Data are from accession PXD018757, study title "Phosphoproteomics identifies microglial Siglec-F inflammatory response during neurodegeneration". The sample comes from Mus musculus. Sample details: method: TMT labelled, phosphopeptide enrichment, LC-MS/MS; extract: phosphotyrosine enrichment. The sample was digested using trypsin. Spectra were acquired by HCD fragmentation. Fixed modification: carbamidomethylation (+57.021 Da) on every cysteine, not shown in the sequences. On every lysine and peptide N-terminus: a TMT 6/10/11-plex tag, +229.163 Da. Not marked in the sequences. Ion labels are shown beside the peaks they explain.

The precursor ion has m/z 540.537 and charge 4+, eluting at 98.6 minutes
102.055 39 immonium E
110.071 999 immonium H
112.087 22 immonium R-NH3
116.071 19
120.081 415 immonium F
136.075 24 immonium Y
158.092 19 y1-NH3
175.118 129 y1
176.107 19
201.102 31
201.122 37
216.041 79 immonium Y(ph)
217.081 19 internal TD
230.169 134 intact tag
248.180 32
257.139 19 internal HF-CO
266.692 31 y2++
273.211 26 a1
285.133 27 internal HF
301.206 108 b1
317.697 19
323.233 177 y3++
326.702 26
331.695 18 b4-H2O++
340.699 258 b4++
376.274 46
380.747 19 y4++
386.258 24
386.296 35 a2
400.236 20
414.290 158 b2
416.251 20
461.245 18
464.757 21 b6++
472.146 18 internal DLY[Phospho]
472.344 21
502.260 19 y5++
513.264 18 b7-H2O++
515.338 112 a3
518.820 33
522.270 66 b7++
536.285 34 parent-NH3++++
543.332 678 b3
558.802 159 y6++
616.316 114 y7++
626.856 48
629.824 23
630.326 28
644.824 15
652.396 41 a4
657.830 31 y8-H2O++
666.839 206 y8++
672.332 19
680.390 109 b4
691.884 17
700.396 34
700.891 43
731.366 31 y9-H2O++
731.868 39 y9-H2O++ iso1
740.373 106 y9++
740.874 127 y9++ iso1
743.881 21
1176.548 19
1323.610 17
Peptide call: ALEHFTDLY[Phospho]DIKR
Estimated confidence: secure, 99%
PTMs: phosphorylation on Y9
Molecular formula: C90[13C]8H154N21[15N]2O29P
Matched intensity: 88%
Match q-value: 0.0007